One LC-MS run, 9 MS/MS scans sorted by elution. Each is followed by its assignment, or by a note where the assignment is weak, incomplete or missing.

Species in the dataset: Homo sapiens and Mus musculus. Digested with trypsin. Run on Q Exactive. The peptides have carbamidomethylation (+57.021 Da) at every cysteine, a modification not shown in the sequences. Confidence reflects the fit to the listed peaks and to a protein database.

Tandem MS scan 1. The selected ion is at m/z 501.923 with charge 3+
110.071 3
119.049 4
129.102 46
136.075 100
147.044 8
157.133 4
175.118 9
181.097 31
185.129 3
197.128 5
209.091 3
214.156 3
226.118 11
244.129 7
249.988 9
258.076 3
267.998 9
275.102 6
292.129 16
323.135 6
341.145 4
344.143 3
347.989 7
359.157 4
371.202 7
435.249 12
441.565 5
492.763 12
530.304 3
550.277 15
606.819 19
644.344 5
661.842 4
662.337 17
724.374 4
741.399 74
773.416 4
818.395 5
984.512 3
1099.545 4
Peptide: YQIDDKPNNQIR [99%]
Modifications: none | Chemical formula: C64H102N20O22
Peak identities: 175.118 = y1+ +R, 530.304 = y4+ +NQI, 644.344 = y5+ +N, 741.399 = y6+ +P, 371.202 = y6++, 435.249 = y7++ +K, 984.512 = y8+ +D, 492.763 = y8++, 1099.545 = y9+ +D, 550.277 = y9++, 606.819 = y10++ +I, 292.129 = b2+ +YQ, 724.374 = y6-NH3+, 661.842 = y11-H2O++, 662.337 = y11-NH3++, 275.102 = b2-NH3+, 244.129 = int DK, 344.143 = int IDD, 359.157 = int DDK, 136.075 = imm Y

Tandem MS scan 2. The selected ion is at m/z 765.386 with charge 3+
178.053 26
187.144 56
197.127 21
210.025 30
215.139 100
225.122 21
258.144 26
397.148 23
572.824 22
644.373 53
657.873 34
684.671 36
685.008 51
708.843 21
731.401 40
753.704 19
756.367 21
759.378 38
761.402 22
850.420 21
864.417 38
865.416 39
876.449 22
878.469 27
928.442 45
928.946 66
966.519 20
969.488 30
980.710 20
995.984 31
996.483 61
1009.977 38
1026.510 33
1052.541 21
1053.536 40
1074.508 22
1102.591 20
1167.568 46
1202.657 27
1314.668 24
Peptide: ELNWDDYKKQEQLETARK [90%]
Modifications: none | Chemical formula: C100H156N28O34
Peak identities: 1102.591 = y9+, 876.449 = y14++, 969.488 = y15++ +W, 1026.510 = y16++ +N, 684.671 = y16+++, 996.483 = b16++, 1074.508 = b17++ +R, 225.122 = b2-H2O+, 215.139 = a2+, 759.378 = precursor-H2O+++, 685.008 = y16+++ M+1
Likely co-fragmented peptide: LTFDSSFSPNTGKK, 2+, precursor 764.89. Ions: 644.373 = y6+, 731.401 = y7+, 878.469 = y8+, 1052.541 = y10+, 1167.568 = y11+

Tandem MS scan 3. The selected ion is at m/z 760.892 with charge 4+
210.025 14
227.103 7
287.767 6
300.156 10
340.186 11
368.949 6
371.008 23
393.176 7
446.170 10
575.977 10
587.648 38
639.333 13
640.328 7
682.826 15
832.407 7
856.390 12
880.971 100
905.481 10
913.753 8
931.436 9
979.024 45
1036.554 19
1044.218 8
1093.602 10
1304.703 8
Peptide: MGGEAPELALDPVPQDASTKKLSECLKR [60%]
Peak identities: 905.481 = y7+, 880.971 = y15++, 587.648 = y15+++, 979.024 = y17++ +PV, 1036.554 = y18++ +D, 446.170 = b5+, 856.390 = b9+, 227.103 = int PE, 300.156 = int ALD, 340.186 = int PEL, 639.333 = int PELALD

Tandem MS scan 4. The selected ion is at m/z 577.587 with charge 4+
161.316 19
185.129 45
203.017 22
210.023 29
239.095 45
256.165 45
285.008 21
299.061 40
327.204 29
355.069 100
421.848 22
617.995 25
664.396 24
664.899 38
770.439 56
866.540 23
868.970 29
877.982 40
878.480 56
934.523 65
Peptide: IAAAILNTPDLRKQWLQEVK [90%]
Modifications: none | Chemical formula: C105H175N29O29
Peak identities: 664.396 = y10++, 770.439 = y12++ +PD, 877.982 = y14++ +NT, 934.523 = y15++ +L, 185.129 = b2+ +IA, 256.165 = b3+ +A, 327.204 = b4+ +A, 868.970 = y14-H2O++, 664.899 = y10++ M+1, 878.480 = y14++ M+1

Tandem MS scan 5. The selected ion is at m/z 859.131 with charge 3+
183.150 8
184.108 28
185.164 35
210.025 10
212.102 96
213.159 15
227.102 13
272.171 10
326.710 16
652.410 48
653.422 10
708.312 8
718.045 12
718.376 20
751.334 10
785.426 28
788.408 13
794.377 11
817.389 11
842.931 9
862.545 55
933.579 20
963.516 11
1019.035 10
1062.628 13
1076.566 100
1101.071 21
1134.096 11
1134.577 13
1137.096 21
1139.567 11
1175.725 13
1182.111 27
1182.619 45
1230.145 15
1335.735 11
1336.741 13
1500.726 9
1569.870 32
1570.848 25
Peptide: VLPNPEGEGLPHCLEAPLPAVLPR [90%]
Modifications: only the fixed ones | Chemical formula: C116H187N31O33S
Peak identities: 272.171 = y2+ +PR, 652.410 = y6+, 326.710 = y6++, 862.545 = y8+ +PL, 933.579 = y9+ +A, 1062.628 = y10+ +E, 1175.725 = y11+ +L, 1335.735 = y12+ +C, 1569.870 = y14+ +PH, 785.426 = y14++, 963.516 = y18++, 1076.566 = y20++ +PE, 1182.111 = y22++ +PN, 788.408 = y22+++, 213.159 = b2+ +VL, 1019.035 = y19-H2O++, 1230.145 = y23-NH3++, 185.164 = a2+, 184.108 = int PN-CO, 212.102 = int PN, 227.102 = int PE, 708.312 = int PHCLEA, 1182.619 = y22++ M+1, 1336.741 = y12+ M+1

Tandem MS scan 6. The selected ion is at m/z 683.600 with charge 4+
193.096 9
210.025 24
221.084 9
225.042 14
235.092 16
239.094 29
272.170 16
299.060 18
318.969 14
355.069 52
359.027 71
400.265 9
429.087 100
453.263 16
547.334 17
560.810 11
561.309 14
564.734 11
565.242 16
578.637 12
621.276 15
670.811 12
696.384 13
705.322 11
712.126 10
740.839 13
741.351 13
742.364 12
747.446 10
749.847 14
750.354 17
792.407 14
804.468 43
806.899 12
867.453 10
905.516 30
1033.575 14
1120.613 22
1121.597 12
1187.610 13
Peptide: MMKNDWHGGAIVSALSQTGSLFKPR [99%]
Modifications: none | Chemical formula: C120H191N35O34S2
Peak identities: 272.170 = y2+ +PR, 400.265 = y3+ +K, 547.334 = y4+ +F, 747.446 = y6+ +SL, 804.468 = y7+ +G, 905.516 = y8+ +T, 453.263 = y8++, 1033.575 = y9+ +Q, 1120.613 = y10+ +S, 560.810 = y10++, 696.384 = y13++ +SAL, 867.453 = y24+++, 564.734 = b10++, 621.276 = b11++ +I, 670.811 = b12++ +V, 749.847 = b14++ +SA, 705.322 = b13-H2O++, 740.839 = b14-H2O++, 235.092 = a2+, 561.309 = y10++ M+1, 750.354 = b14++ M+1

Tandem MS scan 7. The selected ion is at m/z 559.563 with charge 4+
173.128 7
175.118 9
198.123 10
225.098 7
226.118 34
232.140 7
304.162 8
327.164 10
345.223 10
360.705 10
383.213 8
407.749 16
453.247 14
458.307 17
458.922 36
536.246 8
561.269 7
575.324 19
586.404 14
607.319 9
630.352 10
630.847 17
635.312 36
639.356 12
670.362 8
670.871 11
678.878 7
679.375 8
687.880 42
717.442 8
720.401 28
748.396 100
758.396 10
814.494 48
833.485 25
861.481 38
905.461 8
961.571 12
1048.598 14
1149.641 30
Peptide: YRDTVLLPQTSFPMKLLGR [99%]
Modifications: none | Chemical formula: C102H167N27O27S
Peak identities: 175.118 = y1+ +R, 232.140 = y2+ +G, 345.223 = y3+ +L, 458.307 = y4+ +L, 586.404 = y5+ +K, 717.442 = y6+ +M, 814.494 = y7+ +P, 407.749 = y7++, 961.571 = y8+ +F, 1048.598 = y9+ +S, 1149.641 = y10+ +T, 575.324 = y10++, 639.356 = y11++ +Q, 687.880 = y12++ +P, 458.922 = y12+++, 536.246 = b4+, 635.312 = b5+ +V, 748.396 = b6+ +L, 861.481 = b7+ +L, 630.352 = y11-H2O++, 630.847 = y11-NH3++, 678.878 = y12-H2O++, 607.319 = a5+, 720.401 = a6+, 833.485 = a7+, 198.123 = int PQ-CO, 226.118 = int PQ, 327.164 = int PQT, 561.269 = int PQTSF, 679.375 = y12-H2O++ M+1

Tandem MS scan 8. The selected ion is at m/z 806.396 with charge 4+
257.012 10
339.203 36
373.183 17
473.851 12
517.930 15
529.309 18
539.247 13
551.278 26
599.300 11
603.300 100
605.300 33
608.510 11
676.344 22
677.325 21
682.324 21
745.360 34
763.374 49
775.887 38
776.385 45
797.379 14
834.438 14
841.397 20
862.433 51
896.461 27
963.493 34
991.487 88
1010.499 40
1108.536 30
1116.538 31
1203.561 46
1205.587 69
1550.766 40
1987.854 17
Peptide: RYLGDASVEPDPLQMPTFPPDYGFPERK [90%]
Modifications: none | Chemical formula: C147H216N36O44S
Peak identities: 529.309 = y4+, 896.461 = y7+ +YGF, 1108.536 = y9+ +PD, 1205.587 = y10+ +P, 603.300 = y10++, 1550.766 = y13+ +PTF, 775.887 = y13++, 841.397 = y14++ +M, 1010.499 = y17++ +PLQ, 1116.538 = y19++ +PD, 605.300 = b5+, 676.344 = b6+ +A, 763.374 = b7+ +S, 862.433 = b8+ +V, 991.487 = b9+ +E, 1203.561 = b11+ +PD, 745.360 = b7-H2O+, 373.183 = b7-H2O++, 963.493 = a9+, 339.203 = int PLQ, 551.278 = int PDPLQ, 682.324 = int PDPLQM, 776.385 = y13++ M+1

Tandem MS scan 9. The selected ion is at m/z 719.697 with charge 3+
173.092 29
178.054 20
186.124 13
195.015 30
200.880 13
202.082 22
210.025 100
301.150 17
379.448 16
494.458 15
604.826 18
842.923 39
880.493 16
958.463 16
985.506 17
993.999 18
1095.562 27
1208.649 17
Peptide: TASNVEEAFINTAKEIYEK [90%]
Modifications: none | Chemical formula: C95H149N23O34
Peak identities: 1095.562 = y9+, 1208.649 = y10+ +I, 604.826 = y10++, 842.923 = y14++, 173.092 = b2+ +TA, 301.150 = int SNV